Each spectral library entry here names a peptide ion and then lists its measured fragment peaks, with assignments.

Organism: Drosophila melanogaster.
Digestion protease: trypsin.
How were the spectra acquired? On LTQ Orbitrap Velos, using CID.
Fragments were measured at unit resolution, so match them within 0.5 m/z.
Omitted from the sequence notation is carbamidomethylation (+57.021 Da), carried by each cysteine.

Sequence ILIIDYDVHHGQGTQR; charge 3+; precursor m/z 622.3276
199.2 4 (a2) | 227.2 5 (b2)
338.1 2 | 340.4 3 (b3)
392.2 2 | 424.2 2
440.1 1 | 460.9 2
501.2 1 | 507.9 1
509.5 1 | 510.3 5 (y9++)
547.1 17 (y14+++) | 568.1 4
569.5 2 | 579.0 2
582.2 1 | 584.9 5
585.6 2 | 587.8 11
591.9 2 | 593.1 2
595.7 1 | 635.6 1
644.8 2 | 646.5 2 (y6)
649.5 14 (y11++) | 650.4 3
659.6 1 | 660.4 1
668.5 1 | 669.4 1
687.0 1 | 688.1 1
689.1 1 | 697.3 2
698.0 5 | 700.1 3
701.1 1 | 704.6 2
707.0 39 (y12++) | 708.0 7
721.5 1 | 723.4 1
727.7 2 | 732.6 1
734.1 1 | 737.0 2
748.7 1 | 754.1 1
755.0 1 | 757.7 1
758.7 1 | 763.6 67 (y13++)
764.3 15 | 765.1 3
781.5 3 | 783.4 1
790.6 3 | 791.4 1
794.8 2 | 811.2 3
812.1 2 | 818.8 1
820.2 100 (y14++) | 821.0 25
837.0 1 | 841.1 1
876.7 8 (y15++) | 877.5 2
Reliability: secure, 99%